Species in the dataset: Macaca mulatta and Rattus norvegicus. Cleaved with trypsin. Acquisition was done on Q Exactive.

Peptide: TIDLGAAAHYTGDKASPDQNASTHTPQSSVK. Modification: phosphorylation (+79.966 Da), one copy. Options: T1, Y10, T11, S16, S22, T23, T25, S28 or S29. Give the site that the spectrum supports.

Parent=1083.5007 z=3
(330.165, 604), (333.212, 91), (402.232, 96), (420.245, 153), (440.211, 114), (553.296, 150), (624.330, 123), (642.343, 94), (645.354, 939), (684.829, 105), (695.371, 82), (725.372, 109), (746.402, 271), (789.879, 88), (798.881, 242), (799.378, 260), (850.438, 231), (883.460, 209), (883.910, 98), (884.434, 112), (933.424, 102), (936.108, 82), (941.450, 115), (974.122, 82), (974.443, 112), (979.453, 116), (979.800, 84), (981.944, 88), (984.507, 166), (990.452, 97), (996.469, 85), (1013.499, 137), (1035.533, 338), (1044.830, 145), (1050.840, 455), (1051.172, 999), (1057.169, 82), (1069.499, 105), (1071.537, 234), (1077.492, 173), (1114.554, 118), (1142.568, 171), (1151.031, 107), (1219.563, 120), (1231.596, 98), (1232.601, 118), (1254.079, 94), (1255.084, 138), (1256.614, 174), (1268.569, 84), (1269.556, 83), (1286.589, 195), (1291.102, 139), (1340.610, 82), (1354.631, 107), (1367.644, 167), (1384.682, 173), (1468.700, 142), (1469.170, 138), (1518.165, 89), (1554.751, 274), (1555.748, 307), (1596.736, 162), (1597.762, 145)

The modification must be on S16, not on T11, to fit y18^2 at 981.944, b11 at 1114.554 and b13 at 1286.589. Agreement with b10 at 1013.499, b11 at 1114.554 and b13 at 1286.589 is found for S16 but not for Y10. The site that agrees with y15^2 at 798.881, y10 at 1071.537 and y12 at 1256.614 is S16 and not S22. S16 is the site: TIDLGAAAHYTGDKAS(ph)PDQNASTHTPQSSVK.

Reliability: 99%
Fragment assignments:
330.165: b3
333.212: y3
402.232: y4-H2O
420.245: y4
553.296: b6-H2O
624.330: b7-H2O
642.343: b7
645.354: y6
695.371: b8-H2O
746.402: y7
789.879: y15-H2O^2
798.881: y15^2
799.378: y15^2 M+1
850.438: b9
883.460: y8
883.910: b18-H3PO4^2
981.944: y18^2
984.507: y9
1013.499: b10
1050.840: parent-H3PO4^3
1051.172: parent-H3PO4^3 M+1
1069.499: y21-H3PO4^2
1071.537: y10
1077.492: parent-H2O^3
1114.554: b11
1142.568: y11
1151.031: y22-H3PO4^2
1219.563: y23-H3PO4^2
1255.084: y24-H3PO4^2
1256.614: y12
1286.589: b13
1354.631: y27-H3PO4^2
1367.644: y13-NH3
1384.682: y13
1468.700: b15-NH3
1554.751: b16-H3PO4
1555.748: b16-H3PO4 M+1